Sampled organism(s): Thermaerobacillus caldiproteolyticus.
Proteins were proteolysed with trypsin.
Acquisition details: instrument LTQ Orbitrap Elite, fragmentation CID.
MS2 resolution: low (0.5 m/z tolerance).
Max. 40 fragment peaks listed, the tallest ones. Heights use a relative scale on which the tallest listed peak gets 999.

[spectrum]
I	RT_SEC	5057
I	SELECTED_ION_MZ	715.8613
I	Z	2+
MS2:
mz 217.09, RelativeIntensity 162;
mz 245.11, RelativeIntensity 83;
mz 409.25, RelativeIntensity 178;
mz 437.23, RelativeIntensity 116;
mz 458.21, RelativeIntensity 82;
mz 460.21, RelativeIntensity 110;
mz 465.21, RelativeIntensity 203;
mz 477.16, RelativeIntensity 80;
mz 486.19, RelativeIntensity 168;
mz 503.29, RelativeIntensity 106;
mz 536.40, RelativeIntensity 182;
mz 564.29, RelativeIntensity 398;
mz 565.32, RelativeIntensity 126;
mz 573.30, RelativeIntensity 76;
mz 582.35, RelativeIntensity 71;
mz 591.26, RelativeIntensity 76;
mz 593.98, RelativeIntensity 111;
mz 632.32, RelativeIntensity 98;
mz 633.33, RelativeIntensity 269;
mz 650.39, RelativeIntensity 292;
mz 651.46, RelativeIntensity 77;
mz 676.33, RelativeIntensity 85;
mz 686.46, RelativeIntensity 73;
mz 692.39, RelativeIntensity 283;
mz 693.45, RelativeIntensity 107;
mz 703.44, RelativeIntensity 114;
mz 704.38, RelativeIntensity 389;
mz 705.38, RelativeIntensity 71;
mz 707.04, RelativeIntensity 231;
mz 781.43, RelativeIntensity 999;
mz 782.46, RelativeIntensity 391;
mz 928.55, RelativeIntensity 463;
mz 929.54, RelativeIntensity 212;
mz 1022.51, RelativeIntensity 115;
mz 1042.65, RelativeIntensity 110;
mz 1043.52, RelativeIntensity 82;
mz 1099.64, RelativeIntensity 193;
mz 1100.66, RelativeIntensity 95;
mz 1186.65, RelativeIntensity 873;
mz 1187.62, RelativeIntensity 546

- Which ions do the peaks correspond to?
  217.09 a2, 245.11 b2, 409.25 y3, 486.19 b5-NH3, 503.29 b5, 593.98 y11++, 632.32 b6-H2O, 633.33 b6-NH3, 650.39 b6, 651.46 b6 13C, 692.39 y6-H2O, 703.44 b7-H2O, 704.38 b7-NH3, 705.38 b7-NH3 13C, 707.04 precursor-H2O++, 781.43 y7, 782.46 y7 13C, 928.55 y8, 929.54 y8 13C, 1022.51 b10, 1042.65 y9, 1043.52 y9 13C, 1099.64 y10, 1100.66 y10 13C, 1186.65 y11, 1187.62 y11 13C

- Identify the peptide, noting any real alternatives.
  1. MISGNFAPGFYVK, probability 99%

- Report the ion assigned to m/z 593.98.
  The ion at m/z 593.98 is y11++, corresponding to the last 11 residues (SGNFAPGFYVK), charge 2+.

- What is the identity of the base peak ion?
  The peak at m/z 781.43 is the ion y7, which here means the last 7 residues (APGFYVK), charge 1+.